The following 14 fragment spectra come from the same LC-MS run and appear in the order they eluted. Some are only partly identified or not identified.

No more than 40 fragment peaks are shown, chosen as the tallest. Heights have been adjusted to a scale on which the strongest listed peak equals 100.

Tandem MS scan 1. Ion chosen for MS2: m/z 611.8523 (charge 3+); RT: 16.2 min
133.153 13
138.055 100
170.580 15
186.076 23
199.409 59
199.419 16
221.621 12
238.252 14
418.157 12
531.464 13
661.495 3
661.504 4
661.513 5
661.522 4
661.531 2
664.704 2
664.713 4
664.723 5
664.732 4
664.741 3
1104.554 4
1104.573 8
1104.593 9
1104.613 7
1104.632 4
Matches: not identified
Measured neutral mass: 1832.535 Da

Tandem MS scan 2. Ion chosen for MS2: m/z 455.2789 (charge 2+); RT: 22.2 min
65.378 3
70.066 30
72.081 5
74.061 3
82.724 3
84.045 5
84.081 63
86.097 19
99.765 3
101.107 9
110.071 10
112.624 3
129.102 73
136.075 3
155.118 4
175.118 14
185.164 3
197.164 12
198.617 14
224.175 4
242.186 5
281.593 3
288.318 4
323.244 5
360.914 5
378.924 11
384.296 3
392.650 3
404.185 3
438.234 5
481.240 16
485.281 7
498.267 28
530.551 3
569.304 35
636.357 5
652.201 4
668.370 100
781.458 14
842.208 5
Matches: {"KLPPAEVR": "50%"}
Measured neutral mass: 908.543 Da
Peak assignments: 70.066 imm(P) | 72.081 imm(V) | 84.045 imm(E-H2O) | 84.081 imm(K-NH3) | 86.097 imm(L/I) | 101.107 a1 | 175.118 y1 | 224.175 b2-H2O | 242.186 b2 | 668.370 y6 | 781.458 y7

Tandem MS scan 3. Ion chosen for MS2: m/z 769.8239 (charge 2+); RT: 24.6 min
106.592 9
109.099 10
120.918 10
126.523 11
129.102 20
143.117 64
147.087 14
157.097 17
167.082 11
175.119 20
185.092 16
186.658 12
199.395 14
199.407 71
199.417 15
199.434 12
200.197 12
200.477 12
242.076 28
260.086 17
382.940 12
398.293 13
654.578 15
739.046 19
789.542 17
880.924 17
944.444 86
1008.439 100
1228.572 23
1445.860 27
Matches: not identified
Measured neutral mass: 1537.633 Da

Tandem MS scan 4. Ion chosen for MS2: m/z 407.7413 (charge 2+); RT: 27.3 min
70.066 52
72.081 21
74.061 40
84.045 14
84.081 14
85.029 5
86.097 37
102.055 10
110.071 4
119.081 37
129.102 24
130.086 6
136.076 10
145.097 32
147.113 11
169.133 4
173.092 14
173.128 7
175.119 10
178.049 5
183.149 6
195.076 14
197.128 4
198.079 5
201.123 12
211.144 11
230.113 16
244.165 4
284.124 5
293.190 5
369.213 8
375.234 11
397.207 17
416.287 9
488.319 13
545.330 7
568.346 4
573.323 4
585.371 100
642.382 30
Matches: {"TQPLISR": "70%"}
Measured neutral mass: 813.468 Da
Peak assignments: 70.066 imm(P) | 74.061 a1 | 84.045 imm(Q-NH3) | 86.097 imm(L/I) | 173.128 int. IS-CO | 175.119 y1 | 183.149 int. PL-CO | 201.123 int. IS | 211.144 int. PL | 230.113 b2 | 293.190 y5++ | 375.234 y3 | 488.319 y4 | 568.346 y5-NH3 | 585.371 y5

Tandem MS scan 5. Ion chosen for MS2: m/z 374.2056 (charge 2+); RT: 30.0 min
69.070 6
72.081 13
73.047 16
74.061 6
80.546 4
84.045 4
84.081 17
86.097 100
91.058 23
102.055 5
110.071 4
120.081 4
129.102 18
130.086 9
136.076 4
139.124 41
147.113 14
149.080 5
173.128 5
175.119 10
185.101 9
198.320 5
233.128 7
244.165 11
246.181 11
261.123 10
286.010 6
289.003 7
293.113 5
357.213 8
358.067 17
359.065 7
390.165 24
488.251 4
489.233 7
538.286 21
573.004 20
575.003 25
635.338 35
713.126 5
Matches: unknown
Measured neutral mass: 746.397 Da

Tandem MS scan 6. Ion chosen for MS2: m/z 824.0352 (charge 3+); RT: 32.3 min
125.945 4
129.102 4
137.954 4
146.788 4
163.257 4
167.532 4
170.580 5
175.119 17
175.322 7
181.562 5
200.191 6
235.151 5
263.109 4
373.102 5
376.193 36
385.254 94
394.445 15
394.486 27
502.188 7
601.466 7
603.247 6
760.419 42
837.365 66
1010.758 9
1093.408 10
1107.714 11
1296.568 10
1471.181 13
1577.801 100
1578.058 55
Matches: no reliable match
Measured neutral mass: 2469.084 Da

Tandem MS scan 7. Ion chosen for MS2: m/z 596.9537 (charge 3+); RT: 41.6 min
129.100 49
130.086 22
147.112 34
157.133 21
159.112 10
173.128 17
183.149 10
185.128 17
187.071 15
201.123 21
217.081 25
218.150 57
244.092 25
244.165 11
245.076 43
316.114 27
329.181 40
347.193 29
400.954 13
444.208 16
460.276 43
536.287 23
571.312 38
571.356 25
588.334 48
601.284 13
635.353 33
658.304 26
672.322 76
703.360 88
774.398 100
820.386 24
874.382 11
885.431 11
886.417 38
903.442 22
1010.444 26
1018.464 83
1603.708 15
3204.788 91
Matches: no reliable match
Measured neutral mass: 1787.839 Da

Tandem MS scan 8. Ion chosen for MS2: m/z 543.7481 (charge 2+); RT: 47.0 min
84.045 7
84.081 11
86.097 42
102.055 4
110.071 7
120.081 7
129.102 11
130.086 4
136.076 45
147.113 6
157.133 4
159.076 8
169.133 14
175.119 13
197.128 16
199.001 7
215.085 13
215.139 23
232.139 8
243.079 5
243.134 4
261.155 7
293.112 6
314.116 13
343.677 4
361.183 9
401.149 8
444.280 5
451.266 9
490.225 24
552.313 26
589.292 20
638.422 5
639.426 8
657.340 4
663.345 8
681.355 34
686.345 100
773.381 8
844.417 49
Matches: no reliable match
Measured neutral mass: 1085.482 Da

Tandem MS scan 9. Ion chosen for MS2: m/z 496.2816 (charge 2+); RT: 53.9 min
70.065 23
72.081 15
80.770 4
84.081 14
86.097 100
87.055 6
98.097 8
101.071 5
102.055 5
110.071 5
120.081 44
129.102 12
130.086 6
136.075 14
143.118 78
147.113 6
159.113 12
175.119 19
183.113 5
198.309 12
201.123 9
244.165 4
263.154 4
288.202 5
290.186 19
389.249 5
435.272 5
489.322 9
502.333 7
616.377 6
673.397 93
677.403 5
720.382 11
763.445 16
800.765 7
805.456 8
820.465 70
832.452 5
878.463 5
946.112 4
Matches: {"LDNFITLR": "95%"}
PTMs: none | Mass error: -1.2 ppm | Intensity explained: 31% | Source protein: Putative lipid-binding protein (G4VJL7) | Protein positions: 77-84 | Measured neutral mass: 990.549 Da
Peak assignments: 86.097 imm(L/I) | 87.055 imm(N) | 120.081 imm(F) | 175.119 y1 | 201.123 a2 | 288.202 y2 | 389.249 y3 | 502.333 y4 | 763.445 y6 | 878.463 y7

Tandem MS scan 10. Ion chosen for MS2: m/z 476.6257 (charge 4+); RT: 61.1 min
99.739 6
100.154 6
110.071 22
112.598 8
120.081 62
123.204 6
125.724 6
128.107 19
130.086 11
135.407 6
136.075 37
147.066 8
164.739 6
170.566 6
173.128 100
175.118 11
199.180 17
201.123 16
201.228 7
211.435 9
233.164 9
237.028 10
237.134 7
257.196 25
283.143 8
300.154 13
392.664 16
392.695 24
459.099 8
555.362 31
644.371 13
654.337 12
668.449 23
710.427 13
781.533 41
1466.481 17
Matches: no peptide assigned
Measured neutral mass: 1902.474 Da

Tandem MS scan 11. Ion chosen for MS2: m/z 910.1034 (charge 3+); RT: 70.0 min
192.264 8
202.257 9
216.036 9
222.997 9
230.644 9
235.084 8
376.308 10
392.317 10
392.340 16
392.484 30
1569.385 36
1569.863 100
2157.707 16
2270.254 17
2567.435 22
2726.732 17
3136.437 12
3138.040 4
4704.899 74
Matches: none found
Measured neutral mass: 2727.288 Da

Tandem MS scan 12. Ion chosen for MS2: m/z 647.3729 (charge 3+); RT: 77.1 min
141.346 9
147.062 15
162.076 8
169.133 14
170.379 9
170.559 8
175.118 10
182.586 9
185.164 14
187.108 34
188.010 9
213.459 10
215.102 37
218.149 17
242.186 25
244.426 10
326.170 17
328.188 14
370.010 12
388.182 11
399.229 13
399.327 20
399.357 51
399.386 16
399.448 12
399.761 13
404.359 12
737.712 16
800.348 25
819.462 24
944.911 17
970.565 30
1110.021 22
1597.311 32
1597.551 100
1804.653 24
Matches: unidentified
Measured neutral mass: 1939.097 Da

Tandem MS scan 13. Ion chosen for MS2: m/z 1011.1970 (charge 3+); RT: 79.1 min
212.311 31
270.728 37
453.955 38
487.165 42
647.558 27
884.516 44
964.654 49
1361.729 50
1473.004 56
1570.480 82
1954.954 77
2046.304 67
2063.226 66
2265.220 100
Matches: unassigned
Measured neutral mass: 3030.569 Da

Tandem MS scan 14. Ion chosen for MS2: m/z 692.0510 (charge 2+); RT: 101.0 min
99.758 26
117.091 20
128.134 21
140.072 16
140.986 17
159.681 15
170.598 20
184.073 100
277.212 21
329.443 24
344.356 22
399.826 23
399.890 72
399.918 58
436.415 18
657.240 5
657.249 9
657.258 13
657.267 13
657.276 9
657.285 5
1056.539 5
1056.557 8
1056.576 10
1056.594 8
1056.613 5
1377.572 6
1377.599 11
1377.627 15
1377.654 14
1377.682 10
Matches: no reliable match
Measured neutral mass: 1382.087 Da

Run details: The specimen is from Schistosoma mansoni. Conditions of this sample: material: esophageal fragment of adult worm; time: adult, 45 days after mouse infection. Protease: trypsin. Acquisition instrument: Q Exactive HF.